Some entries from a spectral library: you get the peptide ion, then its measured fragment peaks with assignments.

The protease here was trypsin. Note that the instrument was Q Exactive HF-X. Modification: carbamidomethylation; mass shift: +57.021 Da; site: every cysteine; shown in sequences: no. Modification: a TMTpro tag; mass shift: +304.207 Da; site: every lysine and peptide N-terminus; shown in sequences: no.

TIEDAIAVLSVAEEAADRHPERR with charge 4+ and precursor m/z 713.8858
175.12 301 y(1)
301.90 140
301.92 106
323.23 83
382.21 83
406.26 80 b(1)
417.73 133
425.74 160 y(6)++
517.37 72
519.35 187 b(2)
557.32 75 y(4)
630.45 58
694.38 62 y(5)
705.18 53
710.34 110 y(12)-NH3++
718.85 77 y(12)++
762.42 74
763.42 474 b(4)
768.39 73 y(13)++
781.89 76
790.90 57
802.90 245 y(14)-H2O++
833.65 64
834.45 999 b(5)
839.93 68
850.48 53 y(6)
887.97 76
923.48 57
947.54 315 b(6)
1018.58 459 b(7)
1517.75 140 y(13)-H2O
1605.78 180 y(14)-NH3
1622.80 353 y(14)
1717.87 333 y(15)-H2O
1735.88 304 y(15)
1816.94 158 y(16)-H2O
1834.95 237 y(16)
1866.79 53
1887.97 125 y(17)-H2O
1905.99 275 y(17)
Chance of being right: 0.99

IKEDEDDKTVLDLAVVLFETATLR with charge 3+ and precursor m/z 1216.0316
175.12 27 y(1)
233.18 32
418.30 29 b(1)
561.34 43 y(5)
837.45 32 y(7)
950.53 54 y(8)
1049.60 64 y(9)
1094.67 56 b(4)
1148.67 56 y(10)
1219.71 58 y(11)
1332.79 144 y(12)
1338.74 61 b(6)
1447.82 66 y(13)
1453.77 78 b(7)
1560.90 71 y(14)
1659.97 34 y(15)
1761.02 32 y(16)
1886.07 27 b(8)
1987.12 39 b(9)
2086.19 54 b(10)
2153.17 28
2193.32 110 y(17)
2199.27 50 b(11)
2308.35 59 y(18)
2314.30 137 b(12)
2427.39 59 b(13)
2498.42 86 b(14)
2552.42 29 y(20)
2597.49 80 b(15)
2696.56 58 b(16)
3228.79 22 y(23)
3323.83 26
3413.91 47
3466.93 82
3470.94 28
3484.94 432
3488.95 232
3601.05 34
3628.07 79
3645.08 999
Chance of being right: 0.99

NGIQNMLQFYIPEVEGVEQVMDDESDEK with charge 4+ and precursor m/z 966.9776
136.08 59 Y immonium
227.10 173 internal PE
242.15 56 internal IQ
243.11 65 internal QN
326.17 147 internal PEV
439.20 60 internal QFY
451.32 263 y(1)
455.21 111 internal PEVE
476.28 85 b(2)
512.24 93 internal PEVEG
561.37 63 a(3)
562.35 57 y(2)-H2O
580.36 232 y(2)
583.31 91
589.36 318 b(3)
611.30 102 internal PEVEGV
695.39 180 y(3)
717.42 306 b(4)
740.35 87
782.42 253 y(4)
831.46 898 b(5)
868.41 113
911.47 104 y(5)
945.48 48 b(6)-NH3
962.51 999 b(6)
1026.49 139 y(6)
1058.56 49 b(7)-NH3
1075.59 594 b(7)
1141.52 205 y(7)
1186.62 60 b(8)-NH3
1203.65 247 b(8)
1272.56 294 y(8)
1350.72 630 b(9)
1371.63 108 y(9)
1513.78 108 b(10)
1626.87 87 b(11)
1628.73 79 y(11)
2221.01 50 y(17)-H2O
2239.03 101 y(17)
3865.34 61
Chance of being right: 0.99